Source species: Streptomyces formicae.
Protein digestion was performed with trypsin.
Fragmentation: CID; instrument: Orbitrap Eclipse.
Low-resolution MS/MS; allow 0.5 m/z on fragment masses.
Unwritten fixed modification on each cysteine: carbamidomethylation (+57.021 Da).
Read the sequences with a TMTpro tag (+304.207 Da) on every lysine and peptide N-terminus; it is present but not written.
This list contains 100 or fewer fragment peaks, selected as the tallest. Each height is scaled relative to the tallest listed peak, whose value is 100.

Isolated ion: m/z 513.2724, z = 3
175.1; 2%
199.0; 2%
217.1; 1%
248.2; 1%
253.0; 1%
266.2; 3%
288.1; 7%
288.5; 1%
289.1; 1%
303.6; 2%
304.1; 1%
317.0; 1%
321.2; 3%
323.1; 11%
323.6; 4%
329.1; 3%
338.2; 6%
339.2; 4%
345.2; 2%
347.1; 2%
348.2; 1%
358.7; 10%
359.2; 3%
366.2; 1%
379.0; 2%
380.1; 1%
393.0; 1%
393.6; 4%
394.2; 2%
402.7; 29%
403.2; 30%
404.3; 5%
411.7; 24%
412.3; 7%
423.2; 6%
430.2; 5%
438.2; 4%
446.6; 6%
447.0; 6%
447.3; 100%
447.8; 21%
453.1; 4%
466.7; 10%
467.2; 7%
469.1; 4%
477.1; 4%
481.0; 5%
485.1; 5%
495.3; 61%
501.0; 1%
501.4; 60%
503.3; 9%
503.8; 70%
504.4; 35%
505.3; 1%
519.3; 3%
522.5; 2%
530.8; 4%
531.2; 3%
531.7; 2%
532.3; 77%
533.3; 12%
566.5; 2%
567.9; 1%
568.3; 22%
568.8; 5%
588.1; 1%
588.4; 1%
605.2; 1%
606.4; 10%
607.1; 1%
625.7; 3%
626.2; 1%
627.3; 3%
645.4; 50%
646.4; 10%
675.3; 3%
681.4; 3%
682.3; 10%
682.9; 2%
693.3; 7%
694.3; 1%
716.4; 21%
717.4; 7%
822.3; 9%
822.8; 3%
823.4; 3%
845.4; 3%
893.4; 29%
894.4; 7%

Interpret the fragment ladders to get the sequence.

Precursor m/z 513.2724, charge 3+, neutral mass 1536.795 Da.

y series, C-terminal end first, starting from the mass of water plus a proton (19.018):
y1 175.1: +156.1 = R
y2 288.1: +113.0 = L/I
y3 403.2: +115.1 = D
y4 532.3: +129.1 = E
y5 645.4: +113.1 = L/I
y6 716.4: +71.0 = A
y7 845.4: +129.0 = E
Last y ion to MH+: 692.4 = residues not identified by this step

b ions, from the N-terminus, starting at a proton (1.007):
b2 519.3: +518.3 = possibly D + V, or L/I + T, after taking off the terminal +304.21 (order not shown)
b3 606.4: +87.1 = S
b4 693.3: +86.9 = S
b5 822.3: +129.0 = E
b6 893.4: +71.1 = A

Result: [518.3 Da]SSEALEDLR, incomplete where a mass is shown. Any L could be I.

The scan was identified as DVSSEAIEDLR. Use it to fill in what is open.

The gap of 518.3 is [TMTpro]-DV, calculated 518.303.
Whole peptide: calculated 1536.796 Da, measured 1536.795.

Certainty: 99%
Ions assigned:
175.1	y1
288.1	y2
323.1	y5^2
358.7	y6^2
402.7	b5-18^2
403.2	y3
404.3	y3 M+1
411.7	b5^2
447.3	b6^2
466.7	y8^2
501.4	b2-18 or y9-18^2
503.8	b7^2
519.3	b2
532.3	y4
533.3	y4 M+1
568.3	b8^2
606.4	b3
627.3	y5-18
645.4	y5
646.4	y5 M+1
682.3	b10^2
693.3	b4
694.3	b4 M+1
716.4	y6
717.4	y6 M+1
822.3	b5
845.4	y7
893.4	b6
894.4	b6 M+1